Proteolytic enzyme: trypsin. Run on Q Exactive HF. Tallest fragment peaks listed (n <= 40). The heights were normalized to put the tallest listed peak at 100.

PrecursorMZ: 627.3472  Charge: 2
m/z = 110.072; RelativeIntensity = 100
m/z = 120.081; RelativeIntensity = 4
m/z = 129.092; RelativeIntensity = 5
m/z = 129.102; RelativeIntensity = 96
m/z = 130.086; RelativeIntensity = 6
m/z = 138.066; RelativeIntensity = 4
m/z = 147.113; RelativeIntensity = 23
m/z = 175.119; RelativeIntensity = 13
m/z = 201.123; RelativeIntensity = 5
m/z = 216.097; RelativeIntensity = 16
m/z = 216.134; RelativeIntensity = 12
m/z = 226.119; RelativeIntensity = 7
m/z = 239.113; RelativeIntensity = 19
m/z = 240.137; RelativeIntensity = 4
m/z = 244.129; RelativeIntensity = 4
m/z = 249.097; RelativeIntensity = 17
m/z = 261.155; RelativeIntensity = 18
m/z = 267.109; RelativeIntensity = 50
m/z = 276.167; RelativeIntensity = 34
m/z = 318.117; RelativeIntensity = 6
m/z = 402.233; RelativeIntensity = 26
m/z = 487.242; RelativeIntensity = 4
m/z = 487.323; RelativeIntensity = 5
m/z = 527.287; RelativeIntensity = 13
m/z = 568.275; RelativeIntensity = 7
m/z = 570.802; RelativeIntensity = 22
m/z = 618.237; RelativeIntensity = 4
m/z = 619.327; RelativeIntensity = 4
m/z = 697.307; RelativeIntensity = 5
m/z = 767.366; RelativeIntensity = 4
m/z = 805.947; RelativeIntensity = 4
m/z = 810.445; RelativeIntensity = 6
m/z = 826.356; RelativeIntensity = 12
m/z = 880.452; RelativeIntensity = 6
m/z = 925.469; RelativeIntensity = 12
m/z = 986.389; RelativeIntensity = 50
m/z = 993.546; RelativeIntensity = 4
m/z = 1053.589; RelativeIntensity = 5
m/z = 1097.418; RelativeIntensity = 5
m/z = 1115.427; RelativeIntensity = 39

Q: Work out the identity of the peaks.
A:
- 147.11: y1 +K
- 261.16: y2 +N
- 487.32: y4 +IL
- 810.45: y7 +GHE
- 925.47: y8 +D
- 527.29: y9²⁺ +K
- 570.80: y10²⁺ +S
- 201.12: b2 +IS
- 767.37: b7
- 880.45: b8 +I
- 129.10: y1-H2O
- 130.09: y1-NH3
- 244.13: y2-NH3
- 110.07: imm(H)

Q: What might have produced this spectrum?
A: ISKDGHEILNK (99%)

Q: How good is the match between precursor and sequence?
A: From the calculated m/z, 627.3461, an error of +1.8 ppm follows.

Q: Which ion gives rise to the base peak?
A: Ion imm(H) is the peak at m/z 110.072: the immonium ion of histidine.

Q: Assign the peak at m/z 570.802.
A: m/z 570.802 is due to y10²⁺, that is, the last 10 residues (SKDGHEILNK), charge 2+.

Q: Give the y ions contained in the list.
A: y1, y2, y4, y7, y8, y9 and y10.